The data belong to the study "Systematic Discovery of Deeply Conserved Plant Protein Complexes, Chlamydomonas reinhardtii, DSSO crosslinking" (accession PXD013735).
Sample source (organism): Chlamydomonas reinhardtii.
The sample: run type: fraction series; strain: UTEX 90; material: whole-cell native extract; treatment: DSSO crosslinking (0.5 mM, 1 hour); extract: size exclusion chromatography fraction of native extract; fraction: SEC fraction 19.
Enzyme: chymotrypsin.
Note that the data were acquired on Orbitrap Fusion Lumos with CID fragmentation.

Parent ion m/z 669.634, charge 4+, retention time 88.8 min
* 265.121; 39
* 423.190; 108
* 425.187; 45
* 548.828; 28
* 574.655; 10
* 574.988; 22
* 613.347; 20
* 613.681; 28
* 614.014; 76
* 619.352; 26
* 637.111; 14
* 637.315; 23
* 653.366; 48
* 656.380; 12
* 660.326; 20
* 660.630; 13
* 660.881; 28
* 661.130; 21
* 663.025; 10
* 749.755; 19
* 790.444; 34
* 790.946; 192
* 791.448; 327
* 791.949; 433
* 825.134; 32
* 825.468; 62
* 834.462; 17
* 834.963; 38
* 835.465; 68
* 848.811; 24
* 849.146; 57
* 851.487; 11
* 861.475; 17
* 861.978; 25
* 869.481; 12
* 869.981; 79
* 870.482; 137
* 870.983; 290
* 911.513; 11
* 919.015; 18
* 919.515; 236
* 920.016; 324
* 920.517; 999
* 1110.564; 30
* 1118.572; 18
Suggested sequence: VGTRQELVVHVVDGVLITTQTARAL
Probability correct: 0.45
Other possibilities: AAAGVRPHVIGRSRKQKIALDADFV [0.10]; something else [0.45]
The evidence is split between these peptides.
Ions assigned, assuming the first: 825.134 b23^3; 825.468 b23^3 13C; 848.811 b24^3; 849.146 b24^3 13C; 851.487 b16^2; 861.475 y8